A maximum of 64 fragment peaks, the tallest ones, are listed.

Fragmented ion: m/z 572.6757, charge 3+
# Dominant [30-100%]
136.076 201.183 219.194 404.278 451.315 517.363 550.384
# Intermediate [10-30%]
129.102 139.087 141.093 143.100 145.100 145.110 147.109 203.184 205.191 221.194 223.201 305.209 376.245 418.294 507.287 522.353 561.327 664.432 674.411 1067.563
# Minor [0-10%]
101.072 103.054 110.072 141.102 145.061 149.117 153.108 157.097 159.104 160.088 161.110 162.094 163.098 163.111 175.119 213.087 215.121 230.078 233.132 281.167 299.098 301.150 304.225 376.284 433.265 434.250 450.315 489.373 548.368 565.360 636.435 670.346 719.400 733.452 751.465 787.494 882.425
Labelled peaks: 230.078 is internal N[+0.9840]GG | 305.209 is whole tag | 376.284 is a1 | 404.278 is b1 | 451.315 is y1 | 489.373 is a2 | 517.363 is b2 | 550.384 is y2 | 636.435 is a3 | 664.432 is b3 | 733.452 is b4-18 | 751.465 is b4 | 1067.563 is b8
Suggested sequence: [+304.2054]-VLFSSN[+0.9840]GGVVK[+304.2054] (95%)
Calculated mass: 1715.0079 Da
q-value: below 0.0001
Protein: Polypyrimidine tract-binding protein 1 (PTBP1, P26599)
Location: 498-508

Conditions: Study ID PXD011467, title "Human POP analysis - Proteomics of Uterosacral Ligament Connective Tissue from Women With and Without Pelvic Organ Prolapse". The sample material stems from Homo sapiens. Sample details: material: uterosacral ligament connective tissue. The sample was digested using trypsin. Mass spectrometer used: Q Exactive.